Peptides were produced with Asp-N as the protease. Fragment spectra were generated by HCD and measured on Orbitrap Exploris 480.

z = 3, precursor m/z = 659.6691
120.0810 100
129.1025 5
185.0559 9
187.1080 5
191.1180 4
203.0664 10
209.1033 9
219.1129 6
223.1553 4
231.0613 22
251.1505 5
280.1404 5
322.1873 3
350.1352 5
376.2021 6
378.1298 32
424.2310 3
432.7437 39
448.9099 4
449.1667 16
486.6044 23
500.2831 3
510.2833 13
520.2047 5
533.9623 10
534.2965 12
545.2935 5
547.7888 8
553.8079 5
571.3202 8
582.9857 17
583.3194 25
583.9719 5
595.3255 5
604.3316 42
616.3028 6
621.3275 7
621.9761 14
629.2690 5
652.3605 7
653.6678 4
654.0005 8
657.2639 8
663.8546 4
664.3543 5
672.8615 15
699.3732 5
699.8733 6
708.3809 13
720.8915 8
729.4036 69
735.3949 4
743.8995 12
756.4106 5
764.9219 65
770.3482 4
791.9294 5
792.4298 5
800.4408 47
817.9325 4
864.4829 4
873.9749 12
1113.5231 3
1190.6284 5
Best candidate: DDFAAHLTLEHRAPRDL - 0.99
Modifications: none | Monoisotopic mass: 1975.9864 Da | Measured neutral mass: 1975.985 Da | Order not fixed by the main ion series: L9-E10, H11-R12, P14-L17
Identified fragments:
120.0810 100 immonium F
129.1025 5 unassigned
185.0559 9 unassigned
187.1080 5 unassigned
191.1180 4 int. FA-CO
203.0664 10 a2
209.1033 9 int. AH
219.1129 6 int. FA
223.1553 4 int. HL-CO
231.0613 22 b2
251.1505 5 int. HL
280.1404 5 int. AAH
322.1873 3 int. AHL
350.1352 5 a3
376.2021 6 unassigned
378.1298 32 b3
424.2310 3 y7-NH3(2+)
432.7437 39 y7(2+)
448.9099 4 unassigned
449.1667 16 b4
486.6044 23 unassigned
500.2831 3 y4
510.2833 13 unassigned
520.2047 5 b5
533.9623 10 y14(3+)
534.2965 12 y14(3+)+i
545.2935 5 y9-NH3(2+)
547.7888 8 unassigned
553.8079 5 y9(2+)
571.3202 8 y5
582.9857 17 y15(3+)
583.3194 25 y15(3+)+i
583.9719 5 unassigned
595.3255 5 y10-H2O(2+)
604.3316 42 y10(2+)
616.3028 6 unassigned
621.3275 7 y16(3+)
621.9761 14 unassigned
629.2690 5 a6
652.3605 7 y11-NH3(2+)
653.6678 4 p-H2O(3+)
654.0005 8 p-NH3(3+)
657.2639 8 b6
663.8546 4 unassigned
664.3543 5 unassigned
672.8615 15 unassigned
699.3732 5 unassigned
699.8733 6 unassigned
708.3809 13 unassigned
720.8915 8 y12-NH3(2+)
729.4036 69 y12(2+)
735.3949 4 unassigned
743.8995 12 unassigned
756.4106 5 y13-NH3(2+)
764.9219 65 y13(2+)
770.3482 4 b7
791.9294 5 y14-NH3(2+)
792.4298 5 y14-NH3(2+)+i
800.4408 47 y14(2+)
817.9325 4 unassigned
864.4829 4 y7
873.9749 12 y15(2+)
1113.5231 3 b10
1190.6284 5 y10-NH3